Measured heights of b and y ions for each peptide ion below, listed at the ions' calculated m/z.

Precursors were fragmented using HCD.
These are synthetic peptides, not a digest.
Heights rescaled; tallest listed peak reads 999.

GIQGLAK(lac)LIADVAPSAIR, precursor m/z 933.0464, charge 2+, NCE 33
171.1128 120 b2
175.1190 186 y1
288.2030 36 y2
299.1714 255 b3
356.1928 258 b4
359.2401 42 y3
469.2769 75 b5
540.3140 120 b6
543.3250 709 y5
614.3621 429 y6
713.4304 666 y7
740.4301 156 b7
828.4574 409 y8
853.5142 95 b8
899.4945 947 y9
966.5983 30 b9
1012.5786 999 y10
1125.6626 868 y11
1325.7787 597 y12
1396.8158 671 y13
1509.8999 67 y14
1566.9214 200 y15

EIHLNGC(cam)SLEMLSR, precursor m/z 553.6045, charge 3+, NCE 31
175.1190 423 y1
243.1339 118 b2
247.1421 70 b4 2+
253.6414 26 y4 2+
262.1510 311 y2
304.1635 31 b5 2+
318.1627 51 y5 2+
332.6743 17 b6 2+
375.2350 450 y3
380.1928 226 b3
456.2056 8 b8 2+
493.2769 138 b4
506.2755 594 y4
512.7477 25 b9 2+
607.3198 2 b5
635.3181 999 y5
640.3103 3 y11 2+
664.3413 33 b6
699.3312 5 b12 2+
748.4022 158 y6
765.3818 53 y13 2+
835.4342 178 y7
1052.4863 4 y9

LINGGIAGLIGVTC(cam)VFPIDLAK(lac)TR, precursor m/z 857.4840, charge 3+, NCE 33
175.1190 270 y1
227.1754 147 b2
276.1666 54 y2
341.2183 63 b3
398.2398 107 b4
455.2613 60 b5
493.2875 81 y8 2+
566.8217 51 y9 2+
660.4039 212 y5
775.4308 268 y6
809.4880 100 b9
888.5149 105 y7
985.5677 999 y8
1078.6619 84 b12
1132.6361 345 y9
1231.7045 119 y10

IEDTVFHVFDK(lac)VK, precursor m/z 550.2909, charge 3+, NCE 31
147.1128 632 y1
243.1339 688 b2
246.1812 347 y2
358.1609 123 b3
404.2342 7 y6 2+
421.7058 45 b7 2+
446.2973 467 y3
472.7636 454 y7 2+
546.2979 729 y8 2+
558.2770 29 b5
561.3243 293 y4
595.8320 126 y9 2+
646.3559 278 y10 2+
703.8694 752 y11 2+
708.3926 721 y5
751.8799 54 b12 2+
768.3907 999 y12 2+
807.4611 897 y6
842.4043 7 b7
941.4727 16 b8
944.5200 868 y7
1091.5884 544 y8
1190.6569 51 y9

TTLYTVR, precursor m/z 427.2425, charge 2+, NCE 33
175.1190 221 y1
203.1026 187 b2
269.6528 15 y4 2+
316.1867 5 b3
326.1949 26 y5 2+
375.2350 189 y3
538.2984 944 y4
651.3824 999 y5
752.4301 182 y6

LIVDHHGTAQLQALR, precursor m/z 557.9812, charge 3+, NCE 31
175.1190 999 y1
227.1754 206 b2
288.2030 47 y2
300.6950 21 y5 2+
326.2438 24 b3
359.2401 194 y3
437.2325 77 b8 2+
487.2987 154 y4
536.7803 191 b10 2+
547.8069 76 y10 2+
600.3828 110 y5
616.3364 232 y11 2+
673.8499 99 y12 2+
715.3886 201 b6
723.3840 567 y13 2+
779.9261 124 y14 2+
799.4785 134 y7
873.4577 16 b8
900.5261 19 y8
957.5476 316 y9
1094.6066 21 y10
1231.6654 6 y11

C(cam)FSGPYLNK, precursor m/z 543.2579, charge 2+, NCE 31
147.1128 826 y1
261.1557 625 y2
308.1064 300 b2
317.6816 79 y5 2+
374.2398 395 y3
389.7083 8 y7 2+
395.1384 198 b3
452.1598 58 b4
537.3031 19 y4
549.2126 27 b5
634.3559 189 y5
691.3774 386 y6
778.4094 999 y7
825.3600 5 b7
925.4778 142 y8

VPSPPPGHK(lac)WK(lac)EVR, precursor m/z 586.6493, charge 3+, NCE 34
175.1190 762 y1
197.1284 133 b2
274.1874 139 y2
284.1605 71 b3
385.2032 25 b8 2+
403.2299 45 y3
495.2744 33 y6 2+
563.8038 66 y7 2+
603.3461 58 y4
640.8409 400 y9 2+
689.3673 999 y10 2+
737.8937 485 y11 2+
781.4097 165 y12 2+
789.4254 124 y5
989.5414 250 y6
1183.6218 47 y8
1280.6746 216 y9
1377.7274 231 y10

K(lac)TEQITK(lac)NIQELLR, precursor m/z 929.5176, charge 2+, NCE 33
175.1190 270 y1
288.2030 89 y2
302.1711 297 b2
401.2871 119 y3
431.2137 198 b3
530.3297 106 y4
559.2722 157 b4
658.3882 214 y5
672.3563 32 b5
771.4723 116 y6
885.5153 396 y7
1085.6313 309 y8
1186.6790 999 y9
1299.7631 426 y10
1427.8217 219 y11
1556.8643 200 y12
1657.9119 79 y13

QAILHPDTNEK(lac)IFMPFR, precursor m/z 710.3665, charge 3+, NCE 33
175.1190 599 y1
313.1870 162 b3
322.1874 121 y2
388.2085 86 b7 2+
426.2711 32 b4
563.3300 96 b5
660.3828 999 b6
697.3490 33 y5

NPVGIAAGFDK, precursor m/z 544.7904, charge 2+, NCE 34
147.1128 593 y1
212.1030 999 b2
262.1397 88 y2
311.1714 122 b3
466.2296 195 y4
537.2667 230 y5
608.3038 337 y6
721.3879 124 y7
778.4094 817 y8

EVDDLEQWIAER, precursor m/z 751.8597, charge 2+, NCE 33
175.1190 320 y1
229.1183 170 b2
304.1616 133 y2
344.1452 101 b3
375.1987 650 y3
459.1722 108 b4
488.2827 362 y4
572.2562 57 b5
674.3621 566 y5
701.2988 24 b6
802.4206 670 y6
829.3574 13 b7
931.4632 999 y7
1015.4367 27 b8
1044.5472 371 y8
1159.5742 294 y9
1274.6012 832 y10
1373.6696 12 y11

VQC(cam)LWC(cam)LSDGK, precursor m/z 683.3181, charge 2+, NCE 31
147.1128 134 y1
204.1343 299 y2
228.1343 999 b2
319.1612 99 y3
388.1649 367 b3
406.1932 343 y4
433.1973 58 y7 2+
489.7393 8 y8 2+
519.2773 236 y5
569.7546 44 y9 2+
633.7839 29 y10 2+
679.3079 437 y6
687.3283 18 b5
865.3873 580 y7
960.4430 9 b7
978.4713 260 y8
1047.4750 4 b8
1138.5020 672 y9
1266.5605 9 y10

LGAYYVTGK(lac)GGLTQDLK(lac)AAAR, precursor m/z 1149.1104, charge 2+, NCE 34
171.1128 117 b2
175.1190 586 y1
242.1499 222 b3
246.1561 123 y2
317.1932 129 y3
388.2303 201 y4
405.2133 113 b4
568.2766 68 b5
588.3464 146 y5
701.4304 417 y6
816.4574 107 y7
944.5160 160 y8
1045.5636 206 y9
1158.6477 117 y10
1215.6692 287 y11
1272.6907 999 y12
1472.8068 117 y13
1529.8282 595 y14
1630.8759 786 y15
1729.9443 278 y16
1893.0076 64 y17